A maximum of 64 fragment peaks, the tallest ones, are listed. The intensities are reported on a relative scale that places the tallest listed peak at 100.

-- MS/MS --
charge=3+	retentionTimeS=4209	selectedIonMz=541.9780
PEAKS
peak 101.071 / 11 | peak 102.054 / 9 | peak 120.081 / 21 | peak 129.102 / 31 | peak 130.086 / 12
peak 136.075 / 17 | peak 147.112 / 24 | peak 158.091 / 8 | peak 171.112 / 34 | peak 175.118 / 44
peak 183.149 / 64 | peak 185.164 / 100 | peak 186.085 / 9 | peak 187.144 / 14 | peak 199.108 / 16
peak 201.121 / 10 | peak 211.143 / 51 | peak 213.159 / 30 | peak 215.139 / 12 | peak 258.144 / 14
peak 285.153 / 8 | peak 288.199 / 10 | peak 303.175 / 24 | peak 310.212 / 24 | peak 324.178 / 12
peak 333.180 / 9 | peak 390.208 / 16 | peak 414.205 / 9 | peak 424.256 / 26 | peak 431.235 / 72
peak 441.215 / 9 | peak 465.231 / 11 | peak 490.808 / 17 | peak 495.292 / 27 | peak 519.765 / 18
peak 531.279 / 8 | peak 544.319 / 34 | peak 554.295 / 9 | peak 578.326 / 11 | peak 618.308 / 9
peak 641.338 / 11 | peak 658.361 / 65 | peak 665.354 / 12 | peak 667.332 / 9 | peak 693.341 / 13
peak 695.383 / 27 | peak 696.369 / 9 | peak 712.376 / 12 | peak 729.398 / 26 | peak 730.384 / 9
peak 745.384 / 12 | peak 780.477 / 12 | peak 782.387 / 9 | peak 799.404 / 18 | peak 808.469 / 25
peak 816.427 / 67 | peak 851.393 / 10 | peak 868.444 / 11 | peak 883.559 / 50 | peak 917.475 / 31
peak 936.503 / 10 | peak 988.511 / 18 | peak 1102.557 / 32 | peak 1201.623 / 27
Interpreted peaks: 175.118: y1 +R, 303.175: y2 +Q, 431.235: y3 +Q, 544.319: y4 +I, 658.361: y5 +N, 729.398: y6 +A, 816.427: y7 +S, 917.475: y8 +T, 988.511: y9 +A, 1102.557: y10 +N, 1201.623: y11 +V, 213.159: b2 +LV, 310.212: b3 +P, 158.091: y1-NH3, 414.205: y3-NH3, 641.338: y5-NH3, 712.376: y6-NH3, 799.404: y7-NH3, 185.164: a2, 183.149: int(PI-CO), 186.085: int(NA), 211.143: int(PI), 285.153: int(VNA), 424.256: int(PIVN), 495.292: int(PIVNA), 101.071: imm(Q)
Interpretation: LVPIVNATSANIQQR
Probability: 99%
PTMs: none
Calculated monoisotopic mass: 1622.9104 Da
Precursor mass error: +1.1 ppm
Explained intensity: 60%
Backbone bonds with an ion: 13 of 14
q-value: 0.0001
Protein match: DUF3466 family protein (VC_1485, Q9KRZ8)
Location: 520-534
Taxon: Vibrio cholerae
Measured neutral mass: 1622.912 Da

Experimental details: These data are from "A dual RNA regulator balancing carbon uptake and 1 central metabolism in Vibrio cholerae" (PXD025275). Derived from Vibrio cholerae O1 biovar El Tor str. N16961. Digested with trypsin. Instrument: Q Exactive Plus (fragmentation by HCD).